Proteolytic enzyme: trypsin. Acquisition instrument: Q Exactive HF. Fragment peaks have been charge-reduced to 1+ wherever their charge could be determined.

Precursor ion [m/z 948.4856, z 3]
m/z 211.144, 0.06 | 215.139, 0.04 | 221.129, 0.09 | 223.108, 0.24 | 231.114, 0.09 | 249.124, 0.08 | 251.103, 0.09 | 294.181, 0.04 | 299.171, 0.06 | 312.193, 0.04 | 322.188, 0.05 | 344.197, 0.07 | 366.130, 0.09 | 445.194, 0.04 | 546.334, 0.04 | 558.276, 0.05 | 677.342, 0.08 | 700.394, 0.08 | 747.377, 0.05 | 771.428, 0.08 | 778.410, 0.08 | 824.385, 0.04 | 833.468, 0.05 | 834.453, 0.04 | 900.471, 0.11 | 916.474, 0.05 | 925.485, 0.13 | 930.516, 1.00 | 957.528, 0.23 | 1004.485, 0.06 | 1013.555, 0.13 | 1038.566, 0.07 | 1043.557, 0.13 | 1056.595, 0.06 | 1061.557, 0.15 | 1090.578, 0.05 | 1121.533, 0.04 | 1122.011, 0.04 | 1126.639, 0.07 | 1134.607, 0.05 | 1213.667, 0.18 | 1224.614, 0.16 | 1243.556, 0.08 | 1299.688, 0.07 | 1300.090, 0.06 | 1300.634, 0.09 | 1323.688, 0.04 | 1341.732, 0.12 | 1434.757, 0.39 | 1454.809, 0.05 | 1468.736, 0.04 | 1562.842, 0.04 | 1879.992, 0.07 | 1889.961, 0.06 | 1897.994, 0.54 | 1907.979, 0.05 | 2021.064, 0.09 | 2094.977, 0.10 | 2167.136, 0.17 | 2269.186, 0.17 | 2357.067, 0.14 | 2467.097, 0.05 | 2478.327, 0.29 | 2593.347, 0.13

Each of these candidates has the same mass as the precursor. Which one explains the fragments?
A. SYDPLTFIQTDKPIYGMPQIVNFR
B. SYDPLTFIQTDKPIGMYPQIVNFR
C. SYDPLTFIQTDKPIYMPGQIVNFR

The answer is C. Per candidate, the matched b and y ions number 12 for A, 11 for B and 14 for C.

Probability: 99%
Interpreted peaks: 211.144 is int. PL, 215.139 is int. LT, 221.129 is int. TF-CO, 223.108 is a2, 231.114 is int. TF-H2O, 249.124 is int. TF, 251.103 is b2, 294.181 is int. PLT-H2O, 299.171 is int. GQI, 312.193 is int. PLT, 322.188 is y2, 366.130 is b3, 824.385 is b7, 833.468 is y7, 930.516 is y8, 1061.557 is y9, 1134.607 is y19 2+, 1224.614 is y10, 1434.757 is y12, 1562.842 is y13, 1889.961 is y16-NH3, 2167.136 is y18, 2478.327 is y21, 2593.347 is y22